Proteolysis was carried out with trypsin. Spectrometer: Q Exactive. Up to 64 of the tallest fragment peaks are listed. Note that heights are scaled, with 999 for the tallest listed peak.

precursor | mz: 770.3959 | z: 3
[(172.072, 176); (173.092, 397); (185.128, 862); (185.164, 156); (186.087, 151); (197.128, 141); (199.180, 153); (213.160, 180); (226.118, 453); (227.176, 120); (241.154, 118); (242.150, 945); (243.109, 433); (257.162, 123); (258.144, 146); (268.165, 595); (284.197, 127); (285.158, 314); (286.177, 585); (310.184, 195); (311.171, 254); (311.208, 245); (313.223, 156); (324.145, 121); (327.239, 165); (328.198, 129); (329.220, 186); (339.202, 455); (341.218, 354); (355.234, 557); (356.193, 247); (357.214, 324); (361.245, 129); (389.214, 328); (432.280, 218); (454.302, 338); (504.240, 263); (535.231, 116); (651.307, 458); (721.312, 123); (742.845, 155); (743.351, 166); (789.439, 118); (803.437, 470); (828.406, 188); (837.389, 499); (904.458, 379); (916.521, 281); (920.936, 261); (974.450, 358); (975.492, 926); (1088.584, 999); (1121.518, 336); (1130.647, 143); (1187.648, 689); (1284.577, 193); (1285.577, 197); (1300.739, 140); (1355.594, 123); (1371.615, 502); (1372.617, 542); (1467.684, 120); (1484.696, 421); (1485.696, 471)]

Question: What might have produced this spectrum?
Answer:
#1 IATAIANGIISYFHWFDNQK, probability 0.99

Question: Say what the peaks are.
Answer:
185.128  b(2)
243.109  internal ANG
257.162  y(2)-H2O
258.144  y(2)-NH3
268.165  b(3)-H2O
284.197  internal GII
286.177  b(3)
329.220  a(4)
339.202  b(4)-H2O
356.193  internal IANG
357.214  b(4)
389.214  y(3)
504.240  y(4)
535.231  internal SYFH
651.307  y(5)
742.845  y(11)^2+
743.351  y(11)^2+ isotope
837.389  y(6)
974.450  y(7)
1121.518  y(8)
1284.577  y(9)
1285.577  y(9) isotope
1371.615  y(10)
1372.617  y(10) isotope
1467.684  y(11)-NH3
1484.696  y(11)
1485.696  y(11) isotope